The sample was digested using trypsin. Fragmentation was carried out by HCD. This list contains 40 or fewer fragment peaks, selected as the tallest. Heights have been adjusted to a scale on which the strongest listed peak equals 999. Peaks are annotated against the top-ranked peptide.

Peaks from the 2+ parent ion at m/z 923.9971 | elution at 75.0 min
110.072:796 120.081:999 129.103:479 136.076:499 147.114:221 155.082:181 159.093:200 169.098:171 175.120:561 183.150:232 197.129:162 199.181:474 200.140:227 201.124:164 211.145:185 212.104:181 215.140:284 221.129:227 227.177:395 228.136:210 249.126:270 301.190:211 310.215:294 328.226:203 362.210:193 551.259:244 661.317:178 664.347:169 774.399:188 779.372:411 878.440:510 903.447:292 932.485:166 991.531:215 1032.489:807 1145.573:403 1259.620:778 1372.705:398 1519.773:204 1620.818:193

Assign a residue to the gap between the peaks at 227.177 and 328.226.
Observed 101.049, residue mass 101.048, matched to threonine (T).

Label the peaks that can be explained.
y1 at 175.12, y5 at 661.32, y6 at 774.40, y7 at 903.45, y8 at 1032.49, y9 at 1145.57, y10 at 1259.62, y11 at 1372.71, y12 at 1519.77, y13 at 1620.82, b2 at 227.18, b3 at 328.23, b3-H2O at 310.22, a2 at 199.18, internal-LT-H2O at 197.13, internal-LN-CO at 200.14, internal-LT at 215.14, internal-TF-CO at 221.13, internal-LN at 228.14, internal-TF at 249.13, internal-LTF at 362.21, Imm-F at 120.08

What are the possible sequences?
{"ILTFLNIEEIEEVER": "99%"}

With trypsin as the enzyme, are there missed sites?
Zero.

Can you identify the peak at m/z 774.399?
m/z 774.399 = y6; the last 6 residues (IEEVER), charge 1+.